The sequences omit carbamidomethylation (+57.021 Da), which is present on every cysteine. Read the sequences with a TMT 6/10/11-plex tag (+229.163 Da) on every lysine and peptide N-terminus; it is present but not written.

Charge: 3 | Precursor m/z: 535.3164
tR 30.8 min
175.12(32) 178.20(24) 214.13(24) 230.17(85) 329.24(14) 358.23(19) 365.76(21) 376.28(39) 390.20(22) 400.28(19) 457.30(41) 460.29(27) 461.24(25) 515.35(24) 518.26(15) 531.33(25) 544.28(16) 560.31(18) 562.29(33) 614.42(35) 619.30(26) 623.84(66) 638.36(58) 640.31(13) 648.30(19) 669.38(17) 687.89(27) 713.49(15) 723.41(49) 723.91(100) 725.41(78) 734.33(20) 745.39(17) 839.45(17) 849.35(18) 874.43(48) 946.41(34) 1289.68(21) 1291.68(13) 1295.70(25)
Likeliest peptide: VACQGEVVRK
Probability correct: 0.99
Mods: only the fixed ones
Cleavages seen: 6 of 9
Protein match: Bifunctional glutamate/proline--tRNA ligase (Eprs1, Q8CGC7)
Protein positions: 908-917
Protein's organism: Mus musculus
Explained peaks: 230.17 = cleaved tag | 329.24 = b1 | 365.76 = y4++ | 376.28 = y1 | 400.28 = b2 | 515.35 = y2-NH3 | 560.31 = b3 | 614.42 = y3-NH3 | 638.36 = y9++ | 713.49 = y4-NH3 | 745.39 = b5 | 874.43 = b6

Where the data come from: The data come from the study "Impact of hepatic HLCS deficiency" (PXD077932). The material is from Mus musculus. Experimental condition: run type: fraction series; material: liver; genotype: Hlcs floxed; time: 24 h fasted; tmt mix: eGFP-injected control and iCre-injected Hlcs liver knockout; fraction: 4. The protease here was trypsin. MS2 spectra: HCD, acquired on Orbitrap Fusion Lumos.